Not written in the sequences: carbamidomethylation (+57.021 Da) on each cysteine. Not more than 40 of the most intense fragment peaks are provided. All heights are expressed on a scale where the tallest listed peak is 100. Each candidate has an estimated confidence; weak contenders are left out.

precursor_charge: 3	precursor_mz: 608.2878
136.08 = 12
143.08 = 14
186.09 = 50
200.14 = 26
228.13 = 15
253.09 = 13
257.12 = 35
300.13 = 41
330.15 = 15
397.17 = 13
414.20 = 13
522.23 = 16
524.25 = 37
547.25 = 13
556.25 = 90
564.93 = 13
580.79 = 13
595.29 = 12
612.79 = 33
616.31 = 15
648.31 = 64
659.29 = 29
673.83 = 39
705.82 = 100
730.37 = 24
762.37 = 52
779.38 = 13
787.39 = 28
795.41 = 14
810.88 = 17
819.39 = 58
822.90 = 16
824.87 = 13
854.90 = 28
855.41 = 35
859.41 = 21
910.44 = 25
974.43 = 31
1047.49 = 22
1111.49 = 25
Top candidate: [Carbamyl]-AANLDAIHDTVHEM[Oxidation]AR
Assignment confidence: moderate
Precursor neutral mass: 1821.842 Da
Interpreted peaks:
522.23	y4
659.29	y5
330.15	y5^2+
859.41	y7
974.43	y8
1111.49	y9
556.25	y9^2+
612.79	y10^2+
648.31	y11^2+
705.82	y12^2+
762.37	y13^2+
819.39	y14^2+
854.90	y15^2+
186.09	b2
300.13	b3
824.87	b15^2+
595.29	y5-CH4SO
795.41	y7-CH4SO
910.44	y8-CH4SO
547.25	y9-H2O^2+
580.79	y10-CH4SO^2+
616.31	y11-CH4SO^2+
673.83	y12-CH4SO^2+
730.37	y13-CH4SO^2+
787.39	y14-CH4SO^2+
810.88	y14-NH3^2+
822.90	y15-CH4SO^2+
1047.49	b10-H2O
524.25	b10-H2O^2+
200.14	internal-NL-CO
228.13	internal-NL
253.09	internal-HD
414.20	internal-ANLD
855.41	y15^2+ M+1

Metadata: Sample conditions: organism: human gut microbiota; material: fecal microbes (stool). The proteins were cleaved with trypsin. Mass spectrometer: Orbitrap Fusion. Fragmentation method: HCD.